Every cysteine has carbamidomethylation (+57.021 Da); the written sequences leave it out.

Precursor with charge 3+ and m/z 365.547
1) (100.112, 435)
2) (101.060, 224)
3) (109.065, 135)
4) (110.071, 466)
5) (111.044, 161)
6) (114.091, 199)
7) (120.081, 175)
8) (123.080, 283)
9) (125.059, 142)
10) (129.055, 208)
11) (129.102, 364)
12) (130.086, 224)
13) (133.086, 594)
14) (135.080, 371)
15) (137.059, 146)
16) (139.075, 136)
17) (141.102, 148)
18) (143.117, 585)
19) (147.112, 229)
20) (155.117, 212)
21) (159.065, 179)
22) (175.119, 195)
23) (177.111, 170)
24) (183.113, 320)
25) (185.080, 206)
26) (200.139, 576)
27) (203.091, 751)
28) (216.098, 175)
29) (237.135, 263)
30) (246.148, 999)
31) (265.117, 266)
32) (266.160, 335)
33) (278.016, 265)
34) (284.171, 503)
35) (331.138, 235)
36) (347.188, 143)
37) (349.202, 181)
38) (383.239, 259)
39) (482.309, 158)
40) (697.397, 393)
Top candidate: NLAVSQVVHK
Confidence in the match: firm
Alternatives: none found
Modifications: none; Bonds covered: 5 of 9; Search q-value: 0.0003; Source protein: Alpha-1-antichymotrypsin (SERPINA3, P01011); Species: Homo sapiens; Order not shown by the fragments: N1-V4, S5-Q6
Peak labels:
y1 +K 147.112
y2 +H 284.171
y3 +V 383.239
y4 +V 482.309
y6 +SQ 697.397
y6^2+ 349.202
y1-H2O 129.102
y1-NH3 130.086
y2-H2O 266.160
a2 200.139
imm H 110.071

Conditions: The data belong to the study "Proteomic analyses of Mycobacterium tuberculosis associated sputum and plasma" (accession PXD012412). Organisms in this study: Mycobacterium tuberculosis and Homo sapiens. Sample details: material: blood plasma; extract: FASP tryptic digest. Digestion: trypsin. Instrument used: Q Exactive. Fragmentation used: HCD.